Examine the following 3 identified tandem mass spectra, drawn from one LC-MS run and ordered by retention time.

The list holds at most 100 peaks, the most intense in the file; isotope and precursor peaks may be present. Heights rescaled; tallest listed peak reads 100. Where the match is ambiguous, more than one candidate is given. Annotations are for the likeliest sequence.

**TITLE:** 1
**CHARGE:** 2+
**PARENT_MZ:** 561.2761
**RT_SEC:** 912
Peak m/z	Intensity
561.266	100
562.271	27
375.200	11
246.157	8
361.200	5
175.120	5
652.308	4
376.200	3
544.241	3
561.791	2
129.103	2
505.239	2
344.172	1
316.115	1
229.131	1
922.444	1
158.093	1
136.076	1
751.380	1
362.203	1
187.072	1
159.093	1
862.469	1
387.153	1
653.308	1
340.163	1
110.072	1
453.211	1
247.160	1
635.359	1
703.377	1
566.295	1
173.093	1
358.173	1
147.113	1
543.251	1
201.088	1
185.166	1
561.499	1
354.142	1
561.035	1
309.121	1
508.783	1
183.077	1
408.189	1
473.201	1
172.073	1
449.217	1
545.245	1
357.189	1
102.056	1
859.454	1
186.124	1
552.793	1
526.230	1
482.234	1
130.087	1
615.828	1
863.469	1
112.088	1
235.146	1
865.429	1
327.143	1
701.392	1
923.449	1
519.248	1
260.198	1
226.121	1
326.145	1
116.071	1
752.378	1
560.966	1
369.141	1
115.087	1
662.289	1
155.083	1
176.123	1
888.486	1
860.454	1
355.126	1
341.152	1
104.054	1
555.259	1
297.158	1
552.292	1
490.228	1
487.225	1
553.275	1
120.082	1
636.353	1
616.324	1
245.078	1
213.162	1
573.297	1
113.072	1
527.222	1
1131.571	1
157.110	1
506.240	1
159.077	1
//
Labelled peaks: y1 at 175.120, y5 at 635.359, b2 at 187.072, y1-H2O at 157.110, y1-NH3 at 158.093, y3-NH3 at 408.189, b6-H2O^2 at 340.163, a1 at 102.056, a2 at 159.077, immonium H at 110.072, immonium R-NH3 at 112.088, immonium Y at 136.076, y1 isotope at 176.123
ID: EGYHPLSYR
Confidence: good, 85%

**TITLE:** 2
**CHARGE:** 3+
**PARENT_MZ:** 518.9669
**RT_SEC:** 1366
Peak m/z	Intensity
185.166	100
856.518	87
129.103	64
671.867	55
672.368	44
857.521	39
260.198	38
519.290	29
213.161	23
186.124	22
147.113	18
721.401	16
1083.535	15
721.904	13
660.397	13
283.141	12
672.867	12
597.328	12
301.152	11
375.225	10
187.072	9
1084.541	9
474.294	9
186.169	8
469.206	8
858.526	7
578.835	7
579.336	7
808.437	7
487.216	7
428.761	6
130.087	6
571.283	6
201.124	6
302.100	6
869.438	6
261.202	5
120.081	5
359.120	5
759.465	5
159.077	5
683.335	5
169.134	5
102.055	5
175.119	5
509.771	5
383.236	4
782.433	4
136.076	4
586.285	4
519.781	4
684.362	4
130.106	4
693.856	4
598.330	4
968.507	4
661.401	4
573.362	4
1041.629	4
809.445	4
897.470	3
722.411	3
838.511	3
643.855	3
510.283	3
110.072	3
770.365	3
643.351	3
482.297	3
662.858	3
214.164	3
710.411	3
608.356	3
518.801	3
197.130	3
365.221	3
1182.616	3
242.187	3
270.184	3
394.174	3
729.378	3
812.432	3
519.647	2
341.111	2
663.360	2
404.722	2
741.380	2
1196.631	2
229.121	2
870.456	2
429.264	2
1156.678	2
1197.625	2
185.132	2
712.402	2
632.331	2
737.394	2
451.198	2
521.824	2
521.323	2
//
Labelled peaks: y1 at 147.113, y2 at 260.198, y3 at 375.225, y4 at 474.294, y5 at 573.362, y6 at 660.397, y7 at 759.465, y8 at 856.518, y8^2 at 428.761, y10 at 1041.629, y10^2 at 521.323, y11^2 at 578.835, y12^2 at 643.351, y13^2 at 671.867, y14^2 at 721.401, b2 at 213.161, b3 at 270.184, y1-H2O at 129.103, y1-NH3 at 130.087, y8-H2O at 838.511, y13-H2O^2 at 662.858, y14-H2O^2 at 712.402, a2 at 185.166, a3 at 242.187, int GE-CO at 159.077, int PV-CO at 169.134, int GK at 186.124, int GE at 187.072, int PV at 197.130, int DL-CO at 201.124, int DL at 229.121, int DGK at 301.152, int GED at 302.100, int GEDG at 359.120, int PVSVV at 482.297, int PVSVVD at 597.328, immonium E at 102.055, y1-H2O isotope at 130.106, a2 isotope at 186.169, b2 isotope at 214.164, y2 isotope at 261.202, y8^2 isotope at 429.264, y10^2 isotope at 521.824, y11^2 isotope at 579.336, int PVSVVD isotope at 598.330, y12^2 isotope at 643.855, y6 isotope at 661.401, y13-H2O^2 isotope at 663.360, y13^2 isotope at 672.368, y13^2 2nd isotope at 672.867, y14^2 isotope at 721.904, y14^2 2nd isotope at 722.411, y8 isotope at 857.521, y8 2nd isotope at 858.526
ID: LVGEDGKPVSVVDLK
Confidence: firm, 99%

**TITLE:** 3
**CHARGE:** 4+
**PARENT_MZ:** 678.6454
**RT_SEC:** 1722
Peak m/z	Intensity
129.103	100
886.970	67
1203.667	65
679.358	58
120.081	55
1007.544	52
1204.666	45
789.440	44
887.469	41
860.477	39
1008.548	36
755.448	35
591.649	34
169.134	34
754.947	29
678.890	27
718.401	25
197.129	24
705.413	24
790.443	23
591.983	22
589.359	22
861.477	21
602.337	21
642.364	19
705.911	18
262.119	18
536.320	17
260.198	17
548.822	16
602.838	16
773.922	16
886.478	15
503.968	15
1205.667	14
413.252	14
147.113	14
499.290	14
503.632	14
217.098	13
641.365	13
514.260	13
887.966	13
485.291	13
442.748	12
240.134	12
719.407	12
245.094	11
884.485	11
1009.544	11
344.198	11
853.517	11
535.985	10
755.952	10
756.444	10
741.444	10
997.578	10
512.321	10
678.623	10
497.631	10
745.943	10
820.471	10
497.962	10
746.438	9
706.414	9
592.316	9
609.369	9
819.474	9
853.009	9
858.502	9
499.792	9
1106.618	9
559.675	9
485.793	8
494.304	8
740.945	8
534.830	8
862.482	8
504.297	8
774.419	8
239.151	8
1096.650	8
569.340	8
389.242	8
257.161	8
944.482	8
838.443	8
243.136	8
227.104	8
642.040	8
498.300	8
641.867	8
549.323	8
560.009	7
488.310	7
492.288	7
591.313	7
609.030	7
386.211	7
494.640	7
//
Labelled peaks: y1 at 147.113, y2 at 260.198, y3 at 389.242, y4 at 488.310, y5 at 589.359, y6 at 718.401, y7 at 789.440, y8 at 860.477, y9 at 1007.544, y10 at 1106.618, y11 at 1203.667, y11^2 at 602.337, b2 at 257.161, b5 at 514.260, b6 at 642.364, b7 at 755.448, b8 at 884.485, b8^2 at 442.748, b9 at 997.578, b9^2 at 499.290, b10 at 1096.650, b10^2 at 548.822, b12^2 at 641.365, b13^2 at 705.413, b14^2 at 754.947, b14^3 at 503.632, b15^3 at 535.985, b16^2 at 853.009, y1-H2O at 129.103, b2-H2O at 239.151, b2-NH3 at 240.134, b14-H2O^2 at 745.943, int VP-CO at 169.134, int VP at 197.129, int LE at 243.136, int PVF at 344.198, int VGQK at 413.252, immonium F at 120.081, b9^2 isotope at 499.792, b14^3 isotope at 503.968, b15^3 isotope at 536.320, b10^2 isotope at 549.323, y11^2 isotope at 602.838, b12^2 isotope at 641.867, b13^2 isotope at 705.911, b13^2 2nd isotope at 706.414, y6 isotope at 719.407, b14-H2O^2 isotope at 746.438, b7 isotope at 756.444, y7 isotope at 790.443, b16^2 isotope at 853.517, y8 isotope at 861.477, y8 2nd isotope at 862.482, y9 isotope at 1008.548, y9 2nd isotope at 1009.544, y11 isotope at 1204.666, y11 2nd isotope at 1205.667
ID: KQEGAKLEIVGQKVPVFAAETVEIK
Confidence: firm, 99%

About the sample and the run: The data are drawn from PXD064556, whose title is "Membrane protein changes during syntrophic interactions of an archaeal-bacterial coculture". The study covers Nitratidesulfovibrio vulgaris str. Hildenborough and Methanococcus maripaludis S2. Experimental condition: material: whole cells; medium: CCMA medium, anaerobic, 37 °C; time: stationary phase. Proteins were subjected to digestion with trypsin. The measurements used Orbitrap Exploris 480 as the mass spectrometer and HCD for fragmentation.